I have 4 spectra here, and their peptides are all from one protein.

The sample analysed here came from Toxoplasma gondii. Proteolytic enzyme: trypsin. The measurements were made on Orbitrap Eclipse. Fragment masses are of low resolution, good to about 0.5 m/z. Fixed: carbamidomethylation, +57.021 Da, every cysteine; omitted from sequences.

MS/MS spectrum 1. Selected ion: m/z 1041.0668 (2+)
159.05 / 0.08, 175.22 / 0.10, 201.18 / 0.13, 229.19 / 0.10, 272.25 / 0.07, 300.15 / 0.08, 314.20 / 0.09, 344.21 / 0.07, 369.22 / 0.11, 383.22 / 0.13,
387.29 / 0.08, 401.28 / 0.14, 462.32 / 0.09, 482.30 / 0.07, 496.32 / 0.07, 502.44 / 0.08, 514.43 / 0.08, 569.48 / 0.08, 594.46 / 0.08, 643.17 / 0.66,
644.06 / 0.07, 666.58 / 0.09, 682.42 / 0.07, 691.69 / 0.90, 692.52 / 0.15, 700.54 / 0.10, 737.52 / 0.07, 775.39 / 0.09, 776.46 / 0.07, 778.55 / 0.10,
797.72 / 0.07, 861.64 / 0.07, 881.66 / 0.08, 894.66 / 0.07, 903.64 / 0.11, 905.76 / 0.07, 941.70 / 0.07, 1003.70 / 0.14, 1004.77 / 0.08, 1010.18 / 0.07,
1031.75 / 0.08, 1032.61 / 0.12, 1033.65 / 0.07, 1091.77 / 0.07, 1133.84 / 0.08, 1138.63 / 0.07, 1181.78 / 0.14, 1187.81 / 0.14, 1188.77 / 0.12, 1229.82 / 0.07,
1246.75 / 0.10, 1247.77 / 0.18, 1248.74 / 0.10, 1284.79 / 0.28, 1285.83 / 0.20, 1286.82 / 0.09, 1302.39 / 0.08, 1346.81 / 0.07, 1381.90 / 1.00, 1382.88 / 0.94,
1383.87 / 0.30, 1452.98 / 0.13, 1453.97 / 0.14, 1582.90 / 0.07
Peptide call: LWSLEAPPPSPQPVFFLR
P(correct): 0.99
Could also be: none in contention
Ions assigned:
175.22,y1
778.55,y6
1003.70,y8
1187.81,y10
594.46,y10++
1284.79,y11
643.17,y11++
1381.90,y12
691.69,y12++
1452.98,y13
300.15,b2
387.29,b3
700.54,b6
797.72,b7
894.66,b8
369.22,b3-H2O
482.30,b4-H2O
682.42,b6-H2O
272.25,a2
1004.77,y8 isotope
1188.77,y10 isotope
1285.83,y11 isotope
1382.88,y12 isotope
1453.97,y13 isotope

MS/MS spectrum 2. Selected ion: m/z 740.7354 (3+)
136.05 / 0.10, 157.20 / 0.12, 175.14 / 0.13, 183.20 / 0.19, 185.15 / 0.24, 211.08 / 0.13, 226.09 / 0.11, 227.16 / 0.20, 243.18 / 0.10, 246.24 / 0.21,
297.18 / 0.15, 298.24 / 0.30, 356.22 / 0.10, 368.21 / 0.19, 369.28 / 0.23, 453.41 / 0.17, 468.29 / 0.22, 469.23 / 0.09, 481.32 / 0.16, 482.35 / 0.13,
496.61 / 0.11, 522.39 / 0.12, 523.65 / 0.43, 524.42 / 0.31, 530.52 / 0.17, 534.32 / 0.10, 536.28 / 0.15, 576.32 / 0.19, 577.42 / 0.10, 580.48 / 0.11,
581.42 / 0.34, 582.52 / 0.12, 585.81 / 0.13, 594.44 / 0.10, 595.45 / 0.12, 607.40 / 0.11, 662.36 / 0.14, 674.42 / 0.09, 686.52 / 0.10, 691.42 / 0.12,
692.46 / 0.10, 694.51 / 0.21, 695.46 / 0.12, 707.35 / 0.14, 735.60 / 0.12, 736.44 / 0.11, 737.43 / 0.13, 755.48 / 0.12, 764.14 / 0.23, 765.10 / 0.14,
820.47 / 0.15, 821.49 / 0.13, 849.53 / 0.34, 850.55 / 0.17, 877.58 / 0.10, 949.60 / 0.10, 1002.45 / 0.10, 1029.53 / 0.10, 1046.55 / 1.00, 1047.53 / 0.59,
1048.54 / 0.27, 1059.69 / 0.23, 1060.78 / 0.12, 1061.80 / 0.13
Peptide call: ALLAVLLPQAALPEEDASGDAR
P(correct): 0.99
Could also be: none in contention
Ions assigned:
175.14,y1
246.24,y2
576.32,y6
691.42,y7
1046.55,y10
523.65,y10++
580.48,y11++
764.14,y15++
185.15,b2
298.24,b3
369.28,b4
468.29,b5
581.42,b6
694.51,b7
1061.80,b11
522.39,b11-H2O++
849.53,b17-H2O++
157.20,a2
820.47,y16++ or y8
469.23,b5 isotope
582.52,b6 isotope
695.46,b7 isotope
1047.53,y10 isotope

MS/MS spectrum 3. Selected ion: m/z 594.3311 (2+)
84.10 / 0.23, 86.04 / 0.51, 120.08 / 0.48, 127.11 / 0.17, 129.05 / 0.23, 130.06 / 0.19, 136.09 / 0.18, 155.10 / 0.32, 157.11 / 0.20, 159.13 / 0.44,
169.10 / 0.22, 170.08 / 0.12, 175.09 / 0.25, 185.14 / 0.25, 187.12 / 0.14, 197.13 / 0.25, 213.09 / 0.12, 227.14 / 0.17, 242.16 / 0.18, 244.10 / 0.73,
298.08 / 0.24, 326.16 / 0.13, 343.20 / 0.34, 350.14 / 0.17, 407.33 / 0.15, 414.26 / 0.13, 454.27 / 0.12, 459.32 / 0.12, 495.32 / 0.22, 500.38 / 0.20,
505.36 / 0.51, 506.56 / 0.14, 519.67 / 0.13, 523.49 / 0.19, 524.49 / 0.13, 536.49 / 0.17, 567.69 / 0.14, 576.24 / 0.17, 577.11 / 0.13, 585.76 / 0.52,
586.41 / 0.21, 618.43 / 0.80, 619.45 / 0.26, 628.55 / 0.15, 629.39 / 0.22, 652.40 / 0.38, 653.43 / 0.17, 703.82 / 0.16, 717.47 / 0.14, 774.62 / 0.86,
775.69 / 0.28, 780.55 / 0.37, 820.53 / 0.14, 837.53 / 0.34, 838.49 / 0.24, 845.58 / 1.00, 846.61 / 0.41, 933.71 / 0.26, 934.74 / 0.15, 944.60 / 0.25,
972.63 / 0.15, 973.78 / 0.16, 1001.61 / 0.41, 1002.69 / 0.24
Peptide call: WGVAGVLGSVSR
P(correct): 0.99
Could also be: none in contention
Ions assigned:
175.09,y1
505.36,y5
618.43,y6
717.47,y7
774.62,y8
845.58,y9
944.60,y10
1001.61,y11
244.10,b2
343.20,b3
414.26,b4
157.11,y1-H2O
585.76,prec-H2O++
86.04,L/I immonium
619.45,y6 isotope
775.69,y8 isotope
846.61,y9 isotope
1002.69,y11 isotope

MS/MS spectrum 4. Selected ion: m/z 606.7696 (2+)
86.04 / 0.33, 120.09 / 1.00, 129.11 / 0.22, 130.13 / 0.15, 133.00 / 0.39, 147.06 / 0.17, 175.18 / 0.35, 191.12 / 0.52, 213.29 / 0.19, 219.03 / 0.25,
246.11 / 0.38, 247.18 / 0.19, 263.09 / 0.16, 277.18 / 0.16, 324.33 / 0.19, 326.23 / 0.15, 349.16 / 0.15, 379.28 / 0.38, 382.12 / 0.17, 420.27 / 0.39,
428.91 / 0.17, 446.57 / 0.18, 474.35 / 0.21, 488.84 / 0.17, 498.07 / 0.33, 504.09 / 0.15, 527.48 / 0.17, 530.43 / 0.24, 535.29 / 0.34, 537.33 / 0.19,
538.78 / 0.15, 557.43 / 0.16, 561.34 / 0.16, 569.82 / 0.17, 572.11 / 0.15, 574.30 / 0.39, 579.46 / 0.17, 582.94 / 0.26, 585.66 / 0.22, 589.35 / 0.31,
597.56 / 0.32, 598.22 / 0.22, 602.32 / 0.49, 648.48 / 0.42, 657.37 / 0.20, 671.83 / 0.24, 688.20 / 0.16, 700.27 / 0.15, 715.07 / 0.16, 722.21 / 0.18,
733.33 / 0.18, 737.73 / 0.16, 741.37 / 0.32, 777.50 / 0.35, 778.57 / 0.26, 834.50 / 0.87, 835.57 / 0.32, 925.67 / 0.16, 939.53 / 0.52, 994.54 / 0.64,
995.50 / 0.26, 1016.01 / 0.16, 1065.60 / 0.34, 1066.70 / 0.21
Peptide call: FACGELDSGTR
P(correct): 0.99
Could also be: none in contention
Ions assigned:
175.18,y1
420.27,y4
535.29,y5
648.48,y6
777.50,y7
834.50,y8
994.54,y9
498.07,y9++
1065.60,y10
379.28,b3
191.12,a2
537.33,a5
597.56,prec-H2O++
86.04,L/I immonium
835.57,y8 isotope
995.50,y9 isotope
1066.70,y10 isotope

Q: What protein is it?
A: Uncharacterized protein (TGME49_286230, S8GGR3).